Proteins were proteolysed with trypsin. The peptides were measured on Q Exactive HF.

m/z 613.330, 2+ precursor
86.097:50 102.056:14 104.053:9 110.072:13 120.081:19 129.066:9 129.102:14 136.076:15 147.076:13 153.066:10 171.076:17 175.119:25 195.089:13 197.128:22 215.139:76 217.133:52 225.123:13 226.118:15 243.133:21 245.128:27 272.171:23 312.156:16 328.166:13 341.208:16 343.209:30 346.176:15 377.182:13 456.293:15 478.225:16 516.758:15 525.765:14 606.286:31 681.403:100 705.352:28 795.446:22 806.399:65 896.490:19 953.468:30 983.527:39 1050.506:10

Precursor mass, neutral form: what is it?
The neutral mass is 1224.645 Da, from (m/z − 1.00728) × 2.

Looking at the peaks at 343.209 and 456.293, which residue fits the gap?
Here the gap is 113.084, a match for leucine or isoleucine (L/I) with its residue mass of 113.084.

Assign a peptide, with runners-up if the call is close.
ELSTNPQLAPR
Assignment confidence: 0.99
Also possible: none close

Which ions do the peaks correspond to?
681.403 y6, 215.139 a2, 86.097 imm. L/I, 983.527 y9, 343.209 y3, 175.119 y1, 272.171 y2, 795.446 y7, 243.133 b2, 896.490 y8, 341.208 y6 2+, 312.156 b3-H2O, 456.293 y4, 226.118 PQ internal, 102.056 a1, 225.123 b2-H2O
Apparently also in the isolation window: SSPFTVQSSER, charge 2, m/z 612.80; its peaks: 478.225 y4, 606.286 y5, 705.352 y6, 806.399 y7, 953.468 y8